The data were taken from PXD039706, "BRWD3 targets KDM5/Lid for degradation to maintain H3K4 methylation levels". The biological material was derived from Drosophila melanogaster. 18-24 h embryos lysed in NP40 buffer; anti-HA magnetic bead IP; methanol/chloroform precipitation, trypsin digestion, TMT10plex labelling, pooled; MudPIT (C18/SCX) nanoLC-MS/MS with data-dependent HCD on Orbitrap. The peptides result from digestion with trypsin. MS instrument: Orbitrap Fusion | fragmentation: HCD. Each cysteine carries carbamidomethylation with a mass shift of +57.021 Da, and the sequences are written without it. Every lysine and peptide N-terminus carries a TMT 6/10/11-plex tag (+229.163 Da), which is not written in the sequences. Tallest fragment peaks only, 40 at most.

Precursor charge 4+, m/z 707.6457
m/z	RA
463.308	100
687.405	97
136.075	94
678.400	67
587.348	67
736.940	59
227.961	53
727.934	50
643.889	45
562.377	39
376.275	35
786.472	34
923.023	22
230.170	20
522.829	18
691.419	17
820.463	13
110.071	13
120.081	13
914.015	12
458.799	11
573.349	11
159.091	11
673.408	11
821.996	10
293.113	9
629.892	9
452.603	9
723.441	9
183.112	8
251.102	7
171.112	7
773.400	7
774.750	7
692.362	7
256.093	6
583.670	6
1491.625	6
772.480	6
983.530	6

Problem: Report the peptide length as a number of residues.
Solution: The peptide is 19 residues long.

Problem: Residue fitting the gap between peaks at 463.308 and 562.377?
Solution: The interval measures 99.069 and matches valine (V), residue mass 99.068.

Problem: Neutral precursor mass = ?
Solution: 2826.554 Da [(m/z − 1.00728) × 4].

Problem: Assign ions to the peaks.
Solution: y1 = 376.275, y2 = 463.308, y3 = 562.377, y4 = 691.419, y5 = 820.463, y6 = 983.530, b4(2+) = 458.799, b5(2+) = 522.829, b6(2+) = 587.348, b7(2+) = 643.889, b8(2+) = 687.405, b9(2+) = 736.940, b10(2+) = 786.472, b11(2+) = 821.996, b13(2+) = 923.023, y4-H2O = 673.408, b8-H2O(2+) = 678.400, b9-H2O(2+) = 727.934, b13-H2O(2+) = 914.015, internal VA = 171.112, internal YE = 293.113, immonium Y = 136.075, intact tag = 230.170

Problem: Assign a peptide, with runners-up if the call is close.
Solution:
1. SKLEQELSVVASDYEEVSK - 99%

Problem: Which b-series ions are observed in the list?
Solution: b4, b5, b6, b7, b8, b9, b10, b11 and b13.